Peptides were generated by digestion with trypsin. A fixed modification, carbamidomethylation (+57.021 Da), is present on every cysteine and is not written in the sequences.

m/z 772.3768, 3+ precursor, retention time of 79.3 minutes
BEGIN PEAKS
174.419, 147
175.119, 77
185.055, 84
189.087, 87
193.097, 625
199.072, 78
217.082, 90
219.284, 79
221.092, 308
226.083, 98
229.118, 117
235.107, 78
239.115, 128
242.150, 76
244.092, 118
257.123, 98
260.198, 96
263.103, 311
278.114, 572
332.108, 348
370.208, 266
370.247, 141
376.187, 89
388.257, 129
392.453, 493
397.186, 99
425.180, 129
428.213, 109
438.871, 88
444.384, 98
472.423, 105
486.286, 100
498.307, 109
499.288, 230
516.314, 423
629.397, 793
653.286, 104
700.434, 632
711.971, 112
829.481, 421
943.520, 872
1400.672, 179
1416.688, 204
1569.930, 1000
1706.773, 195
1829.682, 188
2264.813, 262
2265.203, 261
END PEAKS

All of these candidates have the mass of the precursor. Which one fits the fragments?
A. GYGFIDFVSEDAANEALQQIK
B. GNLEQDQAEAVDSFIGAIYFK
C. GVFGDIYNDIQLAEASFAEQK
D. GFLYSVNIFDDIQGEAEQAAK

Option A. The b and y ions that match come to 12 for A, 0 for B, 0 for C and 0 for D.

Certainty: 0.99
Peaks accounted for:
ion	m/z
internal SE-CO	189.087
a2	193.097
internal SE-H2O	199.072
internal SE	217.082
b2	221.092
internal NE-H2O	226.083
internal ID	229.118
internal DF-CO	235.107
internal LQ	242.150
internal NE	244.092
internal QQ	257.123
y2	260.198
internal DF	263.103
b3	278.114
internal SED	332.108
internal LQQ	370.208
y3-H2O	370.247
internal FID	376.187
y3	388.257
a4	397.186
b4	425.180
internal NEAL	428.213
y4-H2O	498.307
y4-NH3	499.288
y4	516.314
y5	629.397
b6	653.286
y6	700.434
y7	829.481
y8	943.520
y13	1416.688